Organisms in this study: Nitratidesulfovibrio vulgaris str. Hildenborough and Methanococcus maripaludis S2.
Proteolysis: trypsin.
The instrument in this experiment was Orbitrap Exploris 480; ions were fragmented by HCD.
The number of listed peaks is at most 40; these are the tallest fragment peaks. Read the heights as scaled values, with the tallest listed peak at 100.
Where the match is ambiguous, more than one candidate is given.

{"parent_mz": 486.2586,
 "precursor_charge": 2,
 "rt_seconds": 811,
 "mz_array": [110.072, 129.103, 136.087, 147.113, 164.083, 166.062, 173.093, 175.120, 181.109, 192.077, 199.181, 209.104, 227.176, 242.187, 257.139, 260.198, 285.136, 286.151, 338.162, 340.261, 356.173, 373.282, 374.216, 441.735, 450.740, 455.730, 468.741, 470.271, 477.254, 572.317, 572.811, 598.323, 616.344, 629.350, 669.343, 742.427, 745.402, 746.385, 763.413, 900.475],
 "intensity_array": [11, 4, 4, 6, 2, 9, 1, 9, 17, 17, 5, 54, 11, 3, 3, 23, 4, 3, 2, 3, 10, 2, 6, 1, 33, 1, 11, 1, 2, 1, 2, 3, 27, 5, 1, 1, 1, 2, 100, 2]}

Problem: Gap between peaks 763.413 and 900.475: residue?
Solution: The difference is 137.062, which corresponds to histidine (H), residue mass 137.059.

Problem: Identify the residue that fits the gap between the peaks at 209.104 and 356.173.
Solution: Subtraction gives 147.069, which matches the residue mass of phenylalanine (F) (147.068).

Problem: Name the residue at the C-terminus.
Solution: R (arginine).

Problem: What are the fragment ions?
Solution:
  175.120 y1 +R
  374.216 y3 +AQ
  616.344 y5 +EL
  763.413 y6 +F
  900.475 y7 +H
  450.740 y7++
  209.104 b2 +AH
  356.173 b3 +F
  669.343 b6 +ELA
  286.151 y2-NH3
  470.271 y4-NH3
  745.402 y6-H2O
  746.385 y6-NH3
  441.735 y7-H2O++
  338.162 b3-H2O
  181.109 a2
  477.254 precursor-H2O++
  257.139 internal-HF-CO
  285.136 internal-HF
  110.072 imm(H)

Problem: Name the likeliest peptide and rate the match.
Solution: AHFELAQR (confident, 99%)

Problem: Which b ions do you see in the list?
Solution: b2, b3 and b6.